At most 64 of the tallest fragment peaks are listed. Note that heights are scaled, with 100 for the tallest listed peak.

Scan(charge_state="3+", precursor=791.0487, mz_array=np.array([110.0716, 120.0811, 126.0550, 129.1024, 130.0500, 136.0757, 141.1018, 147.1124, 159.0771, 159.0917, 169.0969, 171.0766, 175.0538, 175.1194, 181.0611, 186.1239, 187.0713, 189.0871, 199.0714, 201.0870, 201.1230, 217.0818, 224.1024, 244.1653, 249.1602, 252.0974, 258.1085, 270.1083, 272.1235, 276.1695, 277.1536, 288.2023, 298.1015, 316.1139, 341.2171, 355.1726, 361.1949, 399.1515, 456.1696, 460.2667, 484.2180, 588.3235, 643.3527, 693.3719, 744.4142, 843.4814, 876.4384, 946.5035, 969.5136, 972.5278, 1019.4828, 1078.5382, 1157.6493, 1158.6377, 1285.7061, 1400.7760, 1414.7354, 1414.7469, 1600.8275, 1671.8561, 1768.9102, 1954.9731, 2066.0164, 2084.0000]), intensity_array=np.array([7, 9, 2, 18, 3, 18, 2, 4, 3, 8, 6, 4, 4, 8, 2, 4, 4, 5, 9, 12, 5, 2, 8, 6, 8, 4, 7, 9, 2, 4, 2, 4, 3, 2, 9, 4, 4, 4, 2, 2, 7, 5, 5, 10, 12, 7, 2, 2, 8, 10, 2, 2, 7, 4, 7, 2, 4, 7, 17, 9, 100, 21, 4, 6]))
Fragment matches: y1 +R = 175.12; y2 +W = 361.19; y3 +V = 460.27; y4 +Q = 588.32; y6 +GV = 744.41; y7 +V = 843.48; y8 +E = 972.53; y10 +GK = 1157.65; y12 +GA = 1285.71; y12²⁺ = 643.35; y13 +E = 1414.75; y14 +W = 1600.83; y15 +A = 1671.86; y16 +P = 1768.91; y18 +GE = 1954.97; y19 +E = 2084.00; b2 +ES = 217.08; y16-NH3²⁺ = 876.44; y19-H2O = 2066.02; b2-H2O = 199.07; b3-H2O = 270.11; b4-H2O = 399.15; b5-H2O = 456.17; a2 = 189.09; internal PA-CO = 141.10; internal SA = 159.08; internal PA = 169.10; internal GK = 186.12; internal EG = 187.07; internal AE = 201.09; internal AEG = 258.11; internal EGE-H2O = 298.10; internal EGE = 316.11; internal EPAW = 484.22; W immonium = 159.09
Proposed sequence: ESAEGEPAWEGAGKEVGVQVWR
Probability: 0.99
Modified residues: none | Elemental formula: C104H155N29O35 | Mass error: +0.1 ppm | Bonds covered: 16 of 21 | Precursor neutral mass: 2370.124 Da

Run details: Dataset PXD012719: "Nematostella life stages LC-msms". The sample under study is from Nematostella vectensis. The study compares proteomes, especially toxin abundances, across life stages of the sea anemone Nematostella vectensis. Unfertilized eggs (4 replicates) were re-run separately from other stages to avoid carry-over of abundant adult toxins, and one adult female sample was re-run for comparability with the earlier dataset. enzyme=trypsin. These spectra were measured on Q Exactive. The peak lists were processed by MaxQuant, which moves fragments of known charge to their 1+ m/z.